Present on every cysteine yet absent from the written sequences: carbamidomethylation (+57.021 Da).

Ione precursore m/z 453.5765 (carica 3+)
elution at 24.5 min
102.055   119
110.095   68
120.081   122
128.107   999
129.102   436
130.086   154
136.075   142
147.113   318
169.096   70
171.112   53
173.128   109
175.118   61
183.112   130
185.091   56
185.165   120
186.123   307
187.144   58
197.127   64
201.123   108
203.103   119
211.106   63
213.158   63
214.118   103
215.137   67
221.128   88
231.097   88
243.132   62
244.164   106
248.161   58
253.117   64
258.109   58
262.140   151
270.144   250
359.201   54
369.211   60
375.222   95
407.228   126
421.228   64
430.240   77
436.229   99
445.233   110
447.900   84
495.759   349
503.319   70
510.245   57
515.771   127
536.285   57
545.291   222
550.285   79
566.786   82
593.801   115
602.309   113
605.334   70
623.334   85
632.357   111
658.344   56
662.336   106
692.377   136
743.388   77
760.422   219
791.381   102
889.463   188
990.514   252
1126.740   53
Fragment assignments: 147.113 [y1] | 262.140 [y2] | 375.222 [y3] | 503.319 [y4] | 632.357 [y5] | 760.422 [y6] | 889.463 [y7] | 445.233 [y7++] | 990.514 [y8] | 495.759 [y8++] | 545.291 [y9++] | 602.309 [y10++] | 270.144 [b2] | 369.211 [b3] | 129.102 [y1-H2O] | 130.086 [y1-NH3] | 743.388 [y6-NH3] | 436.229 [y7-H2O++] | 536.285 [y9-H2O++] | 593.801 [y10-NH3++] | 253.117 [b2-NH3] | 128.107 [a1] | 447.900 [prec-NH3+++] | 173.128 [internal-VT-CO] | 183.112 [internal-VT-H2O] | 186.123 [internal-NV-CO] | 201.123 [internal-VT] | 203.103 [internal-TE-CO] | 214.118 [internal-NV] | 231.097 [internal-TE] | 258.109 [internal-EQ] | 102.055 [imm E]
Sequence: [Acetyl]-LNVTEQEKIDK (99%)
Mods: acetylation on the N-terminus
Elemental formula: C58H99N15O22
Cleavages seen: 10 of 10
Measured neutral mass: 1357.708 Da

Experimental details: organism=Homo sapiens. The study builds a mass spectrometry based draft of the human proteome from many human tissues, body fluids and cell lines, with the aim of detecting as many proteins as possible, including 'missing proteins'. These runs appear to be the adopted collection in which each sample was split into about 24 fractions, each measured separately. Proteolytic enzyme: trypsin. Which fragmentation method? HCD.